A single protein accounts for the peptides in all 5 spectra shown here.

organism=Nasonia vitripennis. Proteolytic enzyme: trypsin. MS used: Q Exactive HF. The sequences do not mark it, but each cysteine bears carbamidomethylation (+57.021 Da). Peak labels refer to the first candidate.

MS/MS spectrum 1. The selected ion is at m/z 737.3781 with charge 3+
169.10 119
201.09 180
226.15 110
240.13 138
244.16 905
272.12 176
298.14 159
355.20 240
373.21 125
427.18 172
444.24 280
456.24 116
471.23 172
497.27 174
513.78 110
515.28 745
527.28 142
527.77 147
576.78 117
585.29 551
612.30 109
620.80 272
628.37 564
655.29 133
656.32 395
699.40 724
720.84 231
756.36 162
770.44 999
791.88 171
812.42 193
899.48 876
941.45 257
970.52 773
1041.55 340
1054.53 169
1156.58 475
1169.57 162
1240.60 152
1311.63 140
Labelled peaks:
| m/z | ion |
|---|---|
| 770.44 | y8 |
| 244.16 | y2 |
| 899.48 | y9 |
| 970.52 | y10 |
| 515.28 | b4 |
| 699.40 | y7 |
| 628.37 | y6 |
| 585.29 | b10²⁺ |
| 1156.58 | y12 |
| 656.32 | b12²⁺ |
| 1041.55 | y11 |
| 444.24 | y4 |
| 620.80 | b11²⁺ |
| 941.45 | b8 |
| 355.20 | y3-H2O |
| 720.84 | b13²⁺ |
| 812.42 | b7 |
| 201.09 | internal AE |
| 272.12 | internal AAE |
| 497.27 | b4-H2O |
| 427.18 | internal EPAE |
| 471.23 | b8²⁺ |
| 791.88 | b15²⁺ |
| 1054.53 | b9 |
| 1169.57 | b10 |
| 756.36 | b14²⁺ |
| 298.14 | internal EPA |
| 1240.60 | b11 |
| 527.77 | b9²⁺ |
| 1311.63 | b12 |
| 240.13 | b2-H2O |
| 373.21 | y3 |
| 169.10 | internal PA |
| 576.78 | b10-NH3²⁺ |
| 226.15 | y2-H2O |
Candidates, best first:
1. KEKEPAEELDAAEAALAAEPK (very high)

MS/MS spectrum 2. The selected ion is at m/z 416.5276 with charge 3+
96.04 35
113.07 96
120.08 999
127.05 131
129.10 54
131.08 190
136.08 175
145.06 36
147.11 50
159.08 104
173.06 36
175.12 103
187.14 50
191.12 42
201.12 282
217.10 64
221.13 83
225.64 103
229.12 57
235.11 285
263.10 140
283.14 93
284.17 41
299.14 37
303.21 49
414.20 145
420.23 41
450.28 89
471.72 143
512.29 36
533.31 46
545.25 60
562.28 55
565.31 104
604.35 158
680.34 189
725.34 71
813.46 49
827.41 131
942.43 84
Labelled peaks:
| m/z | ion |
|---|---|
| 120.08 | imm(F) |
| 235.11 | internal FD-CO |
| 131.08 | a2 |
| 680.34 | y5 |
| 414.20 | y6²⁺ |
| 471.72 | y7²⁺ |
| 263.10 | internal FD |
| 827.41 | y6 |
| 565.31 | y4 |
| 159.08 | b2 |
| 175.12 | y1 |
| 225.64 | y3²⁺ |
| 450.28 | y3 |
| 942.43 | y7 |
| 545.25 | y8²⁺ |
| 303.21 | y2 |
Candidates, best first:
1. GTFDFDDFKR (very high)

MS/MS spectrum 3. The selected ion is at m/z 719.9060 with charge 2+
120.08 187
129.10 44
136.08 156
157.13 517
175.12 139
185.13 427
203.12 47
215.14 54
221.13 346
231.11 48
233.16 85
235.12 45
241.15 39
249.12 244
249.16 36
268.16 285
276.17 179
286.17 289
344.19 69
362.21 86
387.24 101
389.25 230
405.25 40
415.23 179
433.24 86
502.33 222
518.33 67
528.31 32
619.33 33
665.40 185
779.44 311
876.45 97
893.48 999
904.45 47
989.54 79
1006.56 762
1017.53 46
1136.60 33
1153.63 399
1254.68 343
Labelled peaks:
| m/z | ion |
|---|---|
| 893.48 | y7 |
| 1006.56 | y8 |
| 157.13 | a2 |
| 185.13 | b2 |
| 1153.63 | y9 |
| 221.13 | internal TF-CO |
| 1254.68 | y10 |
| 779.44 | y6 |
| 286.17 | b3 |
| 268.16 | b3-H2O |
| 249.12 | internal TF |
| 389.25 | y3 |
| 502.33 | y4 |
| 120.08 | imm(F) |
| 665.40 | y5 |
| 415.23 | b4-H2O |
| 276.17 | y2 |
| 136.08 | imm(Y) |
| 175.12 | y1 |
| 876.45 | y7-NH3 |
| 362.21 | internal LTF |
| 433.24 | b4 |
| 989.54 | y8-NH3 |
| 344.19 | internal LTF-H2O |
| 215.14 | internal LT |
| 231.11 | internal TF-H2O |
| 405.25 | a4 |
| 1136.60 | y9-NH3 |
| 619.33 | y10-NH3²⁺ |
| 528.31 | b5-H2O |
Candidates, best first:
1. ALTFLNNYLLTR (very high)

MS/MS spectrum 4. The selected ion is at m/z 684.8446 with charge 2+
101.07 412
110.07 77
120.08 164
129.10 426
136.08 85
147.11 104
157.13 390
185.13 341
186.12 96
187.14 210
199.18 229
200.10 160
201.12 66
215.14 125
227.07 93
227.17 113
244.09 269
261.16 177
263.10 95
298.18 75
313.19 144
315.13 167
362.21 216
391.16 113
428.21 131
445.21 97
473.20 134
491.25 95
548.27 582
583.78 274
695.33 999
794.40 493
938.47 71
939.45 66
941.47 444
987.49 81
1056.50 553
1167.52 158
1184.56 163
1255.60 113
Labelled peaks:
| m/z | ion |
|---|---|
| 695.33 | y6 |
| 548.27 | y5 |
| 1056.50 | y9 |
| 794.40 | y7 |
| 941.47 | y8 |
| 129.10 | y1-H2O |
| 101.07 | imm(Q) |
| 157.13 | a2 |
| 185.13 | b2 |
| 583.78 | y10-H2O²⁺ |
| 244.09 | internal QD |
| 261.16 | y2 |
| 315.13 | internal AQD |
| 120.08 | imm(F) |
| 1184.56 | y10 |
| 200.10 | internal AQ |
| 1167.52 | y10-NH3 |
| 313.19 | b3 |
| 428.21 | b4 |
| 391.16 | internal QDF |
| 1255.60 | y11 |
| 147.11 | y1 |
| 263.10 | internal DF |
| 491.25 | y4 |
Candidates, best first:
1. LAQDFVFGETNK (very high)

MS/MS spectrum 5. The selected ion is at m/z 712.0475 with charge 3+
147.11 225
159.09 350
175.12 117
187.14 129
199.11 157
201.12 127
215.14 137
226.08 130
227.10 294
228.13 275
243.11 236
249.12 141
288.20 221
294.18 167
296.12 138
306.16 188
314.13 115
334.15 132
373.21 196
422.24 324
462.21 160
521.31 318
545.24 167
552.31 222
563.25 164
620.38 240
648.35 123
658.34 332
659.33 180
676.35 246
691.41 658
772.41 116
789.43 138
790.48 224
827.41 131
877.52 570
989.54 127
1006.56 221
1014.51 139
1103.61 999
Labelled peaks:
| m/z | ion |
|---|---|
| 1103.61 | y11 |
| 691.41 | y7 |
| 877.52 | y9 |
| 159.09 | imm(W) |
| 658.34 | b5-H2O |
| 422.24 | y4 |
| 521.31 | y5 |
| 227.10 | internal PE |
| 228.13 | internal IN |
| 676.35 | b5 |
| 620.38 | y6 |
| 243.11 | internal NQ |
| 147.11 | y1 |
| 790.48 | y8 |
| 552.31 | y11²⁺ |
| 1006.56 | y10 |
| 306.16 | a2 |
| 294.18 | y2 |
| 545.24 | b4-H2O |
| 563.25 | b4 |
| 462.21 | b3 |
| 199.11 | internal PE-CO |
| 1014.51 | b8-NH3 |
| 789.43 | b6 |
| 296.12 | internal PES-H2O |
| 215.14 | internal TI |
| 334.15 | b2 |
| 187.14 | internal TI-CO |
| 989.54 | y10-NH3 |
| 648.35 | a5 |
| 772.41 | b6-NH3 |
| 314.13 | internal PES |
Candidates, best first:
1. WFQTIINQPESVAVVGAFK (very high)

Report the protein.
Elongation factor 1-gamma (103316711, A0A7M7H607).

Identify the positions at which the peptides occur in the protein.
LAQDFVFGETNK (31-42), ALTFLNNYLLTR (135-146), WFQTIINQPESVAVVGAFK (187-205), KEKEPAEELDAAEAALAAEPK (245-265), GTFDFDDFKR (276-285).

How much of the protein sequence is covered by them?
The peptides cover 74 of the 425 residues, i.e. 17%.